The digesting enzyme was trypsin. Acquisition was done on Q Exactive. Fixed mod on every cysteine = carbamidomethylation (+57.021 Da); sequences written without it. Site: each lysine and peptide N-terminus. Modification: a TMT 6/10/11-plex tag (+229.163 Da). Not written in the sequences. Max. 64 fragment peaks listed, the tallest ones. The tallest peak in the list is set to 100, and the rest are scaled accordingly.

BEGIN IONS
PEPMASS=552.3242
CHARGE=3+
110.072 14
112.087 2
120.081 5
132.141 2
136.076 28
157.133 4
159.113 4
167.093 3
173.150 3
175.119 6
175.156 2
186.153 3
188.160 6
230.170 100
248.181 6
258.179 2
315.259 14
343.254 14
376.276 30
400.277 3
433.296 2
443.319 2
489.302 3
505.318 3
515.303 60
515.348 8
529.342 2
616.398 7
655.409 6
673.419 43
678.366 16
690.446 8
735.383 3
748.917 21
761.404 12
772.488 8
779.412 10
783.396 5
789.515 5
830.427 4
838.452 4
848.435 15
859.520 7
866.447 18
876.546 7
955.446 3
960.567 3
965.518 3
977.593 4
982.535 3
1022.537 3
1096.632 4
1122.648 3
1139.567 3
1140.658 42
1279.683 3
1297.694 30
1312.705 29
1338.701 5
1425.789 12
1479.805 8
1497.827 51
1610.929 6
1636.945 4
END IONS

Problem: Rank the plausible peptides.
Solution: IGDYTSVGTRK
Reliability: confident
Lower-ranked matches: none

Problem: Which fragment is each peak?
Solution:
  230.170 whole tag
  515.303 b3
  673.419 y4-NH3
  1140.658 y8
  376.276 y1
  1312.705 y10
  136.076 immonium Y
  866.447 b6
  678.366 b4
  848.435 b6-H2O
  315.259 a1
  343.254 b1
  761.404 b5-H2O
  779.412 b5
  772.488 y5-NH3
  690.446 y4
  515.348 y2-NH3
  876.546 y6
  859.520 y6-NH3
  616.398 y3-NH3
  789.515 y5
  977.593 y7
  838.452 a6
  489.302 y7^2
  400.277 b2
  1279.683 b10
  960.567 y7-NH3
  1022.537 b8
  965.518 b7
  1122.648 y8-H2O
  112.087 immonium R-NH3
  258.179 y2-NH3^2

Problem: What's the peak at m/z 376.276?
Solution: m/z 376.276 corresponds to y1, i.e. the last residue (K), charge 1+.

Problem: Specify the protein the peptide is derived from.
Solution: Iron citrate ABC transporter substrate-binding protein (D7S40_09445, A0A641A761), residues 95 to 105; it is shared, with other genes numbering 6.

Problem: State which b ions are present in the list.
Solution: b1, b2, b3, b4, b5, b6, b7, b8 and b10.